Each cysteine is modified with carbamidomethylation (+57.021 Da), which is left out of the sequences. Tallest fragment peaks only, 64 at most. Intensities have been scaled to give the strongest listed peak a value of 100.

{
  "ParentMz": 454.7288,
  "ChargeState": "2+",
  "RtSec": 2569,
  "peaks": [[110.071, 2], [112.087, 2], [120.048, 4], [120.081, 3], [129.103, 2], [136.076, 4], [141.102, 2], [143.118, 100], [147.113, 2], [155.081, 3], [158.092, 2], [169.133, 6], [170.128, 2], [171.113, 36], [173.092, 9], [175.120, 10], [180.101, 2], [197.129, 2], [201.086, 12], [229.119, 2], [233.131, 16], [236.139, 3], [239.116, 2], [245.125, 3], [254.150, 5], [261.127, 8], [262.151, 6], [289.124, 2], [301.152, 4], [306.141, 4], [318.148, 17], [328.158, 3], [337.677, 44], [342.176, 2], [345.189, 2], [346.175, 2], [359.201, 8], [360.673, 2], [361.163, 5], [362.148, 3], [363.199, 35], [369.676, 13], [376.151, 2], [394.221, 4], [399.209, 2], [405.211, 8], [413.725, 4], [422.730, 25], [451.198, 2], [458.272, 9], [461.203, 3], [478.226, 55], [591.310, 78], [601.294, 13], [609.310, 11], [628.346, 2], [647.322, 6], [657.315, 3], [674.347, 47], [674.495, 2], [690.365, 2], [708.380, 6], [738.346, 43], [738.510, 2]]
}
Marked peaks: y1 +R (175.120), y2 +S (262.151), y3 +T (363.199), y4 +D (478.226), y5 +L (591.310), y6 +M[+15.9949] (738.346), y6^2 (369.676), b2 +GL (171.113), b3 +M[+15.9949] (318.148), y1-NH3 (158.092), y2-NH3 (245.125), y3-H2O (345.189), y3-NH3 (346.175), y4-NH3 (461.203), y6-CH4SO (674.347), y6-CH4SO^2 (337.677), y6-H2O^2 (360.673), y6-NH3^2 (361.163), b3-CH4SO (254.150), a2 (143.118), precursor-CH4SO^2 (422.730), internal-LD (229.119), internal-LM[+15.9949]-CO (233.131), internal-LM[+15.9949] (261.127), internal-M[+15.9949]LD (376.151), imm. R-NH3 (112.087)
Best hit: GLM[+15.9949]LDTSR [99%]
Monoisotopic mass: 907.4433 Da | Mass error: -0.3 ppm | Share of listed intensity explained: 78% | Bonds covered: 6 of 7 | Measured neutral mass: 907.443 Da

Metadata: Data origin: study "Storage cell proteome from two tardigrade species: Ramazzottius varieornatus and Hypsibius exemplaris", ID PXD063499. Species in the dataset: Ramazzottius varieornatus and Hypsibius exemplaris. The sample: material: storage cells; treatment: starved 48 h. Enzyme: trypsin. The instrument was Orbitrap Exploris 480, and the fragmentation method was HCD.